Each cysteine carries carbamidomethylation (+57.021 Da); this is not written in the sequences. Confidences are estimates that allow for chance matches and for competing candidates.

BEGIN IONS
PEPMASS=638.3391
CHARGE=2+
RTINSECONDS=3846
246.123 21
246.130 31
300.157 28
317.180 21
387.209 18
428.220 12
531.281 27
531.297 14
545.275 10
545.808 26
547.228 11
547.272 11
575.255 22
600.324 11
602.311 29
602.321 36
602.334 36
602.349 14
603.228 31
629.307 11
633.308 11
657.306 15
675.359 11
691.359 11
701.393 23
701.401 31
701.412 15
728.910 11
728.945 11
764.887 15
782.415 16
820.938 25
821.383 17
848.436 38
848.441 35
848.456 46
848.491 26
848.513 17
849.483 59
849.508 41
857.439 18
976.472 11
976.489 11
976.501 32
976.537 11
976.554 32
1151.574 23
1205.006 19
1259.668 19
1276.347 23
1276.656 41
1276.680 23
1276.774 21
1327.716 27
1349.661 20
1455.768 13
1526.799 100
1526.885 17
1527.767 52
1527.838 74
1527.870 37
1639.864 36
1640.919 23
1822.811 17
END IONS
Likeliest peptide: DALQFVADLQR (prob. 90%)
Mods: none
Formula: C56H90N16O18
Monoisotopic mass: 1274.6619 Da
Intensity explained: 11%
Neutral mass: 1274.664 Da
Stretches of unproven order: D1-L3, D8-R11
Marked peaks: 531.281 -> y4 | 602.321 -> y5 | 701.393 -> y6 | 848.456 -> y7 | 976.537 -> y8 | 300.157 -> b3 | 428.220 -> b4

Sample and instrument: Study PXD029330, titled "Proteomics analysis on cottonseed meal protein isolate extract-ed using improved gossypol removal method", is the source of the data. This sample is of Gossypium hirsutum origin. Recorded for this sample: material: cottonseed meal protein isolate; treatment: gossypol removal (phosphoric acid in ethanol). The enzyme used for digestion was trypsin. Recorded on TripleTOF 6600.